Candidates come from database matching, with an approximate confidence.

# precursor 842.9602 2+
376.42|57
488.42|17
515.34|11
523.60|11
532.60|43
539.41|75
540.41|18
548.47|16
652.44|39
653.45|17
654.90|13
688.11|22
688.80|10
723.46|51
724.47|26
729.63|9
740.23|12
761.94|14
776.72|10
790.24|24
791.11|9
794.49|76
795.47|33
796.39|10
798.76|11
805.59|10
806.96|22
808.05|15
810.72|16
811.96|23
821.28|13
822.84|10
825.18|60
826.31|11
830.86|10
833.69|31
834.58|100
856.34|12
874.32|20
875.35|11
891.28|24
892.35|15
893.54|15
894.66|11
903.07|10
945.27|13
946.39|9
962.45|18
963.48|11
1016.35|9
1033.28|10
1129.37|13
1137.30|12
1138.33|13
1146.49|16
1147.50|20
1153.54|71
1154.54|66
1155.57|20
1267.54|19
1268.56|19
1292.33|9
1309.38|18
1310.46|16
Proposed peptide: STTQNPYVAALYK(+229.16), probability 99%
Error: +1.4 ppm
Intensity explained: 49%
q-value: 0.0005
Protein: Phospholipid phosphatase 3 (Plpp3, Q99JY8)
Residues: 117-129
Protein's organism: Mus musculus
Measured neutral mass: 1683.906 Da
Peaks accounted for:
376.42  y(1)
515.34  b(5)-NH3
539.41  y(2)
540.41  y(2) isotope
652.44  y(3)
653.45  y(3) isotope
723.46  y(4)
724.47  y(4) isotope
794.49  y(5)
795.47  y(5) isotope
833.69  parent-H2O 2+
874.32  b(8)-NH3
875.35  b(8)-NH3 isotope
891.28  b(8)
892.35  b(8) isotope
962.45  b(9)
963.48  b(9) isotope
1146.49  b(11)
1153.54  y(8)
1154.54  y(8) isotope
1267.54  y(9)

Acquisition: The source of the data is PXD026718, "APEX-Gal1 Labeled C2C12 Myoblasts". Species sampled: Mus musculus. Sample conditions: strain: C2C12; material: myoblast cells; treatment: APEX-galectin-1 proximity labeling; extract: streptavidin enrichment of biotinylated proteins. Digestion: trypsin. Acquisition details: instrument Orbitrap Fusion, fragmentation CID. Fragments were measured at unit resolution, so match them within 0.5 m/z.